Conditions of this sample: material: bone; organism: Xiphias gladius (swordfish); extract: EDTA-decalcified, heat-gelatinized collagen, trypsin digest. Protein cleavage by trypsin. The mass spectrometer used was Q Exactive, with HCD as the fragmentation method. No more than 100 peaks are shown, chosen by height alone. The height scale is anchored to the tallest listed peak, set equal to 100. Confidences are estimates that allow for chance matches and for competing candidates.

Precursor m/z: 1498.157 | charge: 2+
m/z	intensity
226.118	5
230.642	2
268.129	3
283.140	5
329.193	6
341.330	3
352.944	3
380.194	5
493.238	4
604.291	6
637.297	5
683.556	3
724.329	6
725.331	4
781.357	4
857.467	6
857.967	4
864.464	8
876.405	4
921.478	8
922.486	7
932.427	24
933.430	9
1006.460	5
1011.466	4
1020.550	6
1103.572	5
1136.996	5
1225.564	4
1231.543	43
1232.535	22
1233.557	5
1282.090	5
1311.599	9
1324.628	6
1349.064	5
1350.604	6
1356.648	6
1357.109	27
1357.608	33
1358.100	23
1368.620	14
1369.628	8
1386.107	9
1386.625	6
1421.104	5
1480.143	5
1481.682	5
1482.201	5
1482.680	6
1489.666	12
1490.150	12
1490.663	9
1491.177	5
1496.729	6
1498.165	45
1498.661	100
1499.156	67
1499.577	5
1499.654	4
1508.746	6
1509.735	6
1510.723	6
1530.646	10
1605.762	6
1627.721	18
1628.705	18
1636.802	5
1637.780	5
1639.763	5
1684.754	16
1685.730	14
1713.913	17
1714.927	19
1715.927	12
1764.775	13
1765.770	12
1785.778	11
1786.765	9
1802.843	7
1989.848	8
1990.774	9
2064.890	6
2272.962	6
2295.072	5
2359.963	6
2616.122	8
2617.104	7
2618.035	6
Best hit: GP[Oxidation]PGPAGSSGPQGFTGPP[Oxidation]GEP[Oxidation]GEAGASGP[Oxidation]M[Oxidation]GPR (confidence 30%); else GPP[Oxidation]GPAGSSGPQGFTGP[Oxidation]PGEP[Oxidation]GEAGASGP[Oxidation]M[Oxidation]GPR (confidence 10%)
Fragment matches (top candidate): 226.12 = internal GPA, 268.13 = b3, 283.14 = internal GPQ, 329.19 = y3, 380.19 = internal PGPAG, 493.24 = b6, 637.30 = b8, 724.33 = b9, 725.33 = b9 M+1, 781.36 = b10, 932.43 = y10, 933.43 = y10 M+1, 1006.46 = b12, 1231.54 = y13, 1311.60 = b15, 1350.60 = b16-H2O, 1368.62 = b16, 1369.63 = b16 M+1, 1489.67 = p-NH3²⁺, 1498.17 = p²⁺, 1498.66 = p²⁺ M+1, 1499.16 = p²⁺ M+2, 1499.65 = p²⁺ M+3, 1530.65 = y16, 1627.72 = y17, 1684.75 = y18, 1764.78 = b20, 1765.77 = b20 M+1, 1785.78 = y19, 1989.85 = y21